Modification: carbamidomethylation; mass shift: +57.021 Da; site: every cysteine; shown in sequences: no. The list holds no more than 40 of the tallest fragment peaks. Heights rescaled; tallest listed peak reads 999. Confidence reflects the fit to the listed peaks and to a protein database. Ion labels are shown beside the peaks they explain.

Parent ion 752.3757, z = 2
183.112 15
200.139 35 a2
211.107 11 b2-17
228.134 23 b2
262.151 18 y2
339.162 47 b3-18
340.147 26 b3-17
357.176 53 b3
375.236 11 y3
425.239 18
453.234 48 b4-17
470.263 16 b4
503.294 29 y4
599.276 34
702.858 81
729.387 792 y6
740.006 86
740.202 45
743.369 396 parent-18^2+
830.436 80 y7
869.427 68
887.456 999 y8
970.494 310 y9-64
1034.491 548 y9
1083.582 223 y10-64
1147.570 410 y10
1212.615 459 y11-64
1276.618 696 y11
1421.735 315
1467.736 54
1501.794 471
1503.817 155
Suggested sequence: QVELM(+15.99)GTPEQISR [0.99]
Formula: C62H106N18O23S
Error: -2.0 ppm
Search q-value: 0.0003
Neutral mass: 1502.737 Da
Residues whose order the peaks leave open: Q1-V2, P8-E9, S12-R13

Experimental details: This sample is of Physcomitrium patens origin. The digest was prepared with trypsin. Which instrument? LTQ Orbitrap Velos.